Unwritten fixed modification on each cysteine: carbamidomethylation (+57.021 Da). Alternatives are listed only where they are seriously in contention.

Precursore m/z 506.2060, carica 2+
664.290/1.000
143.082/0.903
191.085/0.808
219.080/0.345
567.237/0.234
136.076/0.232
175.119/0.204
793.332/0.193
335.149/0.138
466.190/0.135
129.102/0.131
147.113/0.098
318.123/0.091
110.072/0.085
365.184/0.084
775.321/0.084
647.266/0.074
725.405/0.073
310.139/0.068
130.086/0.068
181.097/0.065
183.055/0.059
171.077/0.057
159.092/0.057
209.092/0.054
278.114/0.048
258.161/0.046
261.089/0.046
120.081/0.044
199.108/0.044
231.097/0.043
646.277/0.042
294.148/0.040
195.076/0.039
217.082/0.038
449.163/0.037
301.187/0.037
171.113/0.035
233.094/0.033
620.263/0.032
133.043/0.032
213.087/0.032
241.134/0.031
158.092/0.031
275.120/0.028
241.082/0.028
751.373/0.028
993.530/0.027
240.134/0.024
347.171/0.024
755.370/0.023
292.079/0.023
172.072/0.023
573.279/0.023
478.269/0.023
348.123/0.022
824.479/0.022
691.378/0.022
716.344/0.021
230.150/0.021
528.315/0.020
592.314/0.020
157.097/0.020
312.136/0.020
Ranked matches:
1. SMEPTMCR: firm, 99%
Calculated mass: 1010.3984 Da | Precursor error: -0.9 ppm | Explained intensity: 57%
Peak assignments: [(133.043, "imm C(cam)"), (158.092, "y1-NH3"), (171.113, "int(PT-CO)"), (175.119, "y1"), (181.097, "int(PT-H2O)"), (191.085, "a2"), (199.108, "int(PT)"), (219.080, "b2"), (233.094, "int(TM)"), (261.089, "int(ME)"), (275.120, "y4-H2O++"), (292.079, "int(MC)"), (318.123, "y2-NH3"), (335.149, "y2"), (348.123, "b3"), (449.163, "y3-NH3"), (466.190, "y3"), (567.237, "y4"), (646.277, "y5-H2O"), (647.266, "y5-NH3"), (664.290, "y5"), (775.321, "y6-H2O"), (793.332, "y6")]

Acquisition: Species listed for the study: Spodoptera frugiperda and Trichoplusia ni. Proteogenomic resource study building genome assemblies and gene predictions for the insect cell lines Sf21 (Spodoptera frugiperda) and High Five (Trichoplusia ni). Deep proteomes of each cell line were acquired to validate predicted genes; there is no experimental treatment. Digestion was done with trypsin. Fragment m/z values are singly charged equivalents where a charge could be assigned, and as recorded otherwise.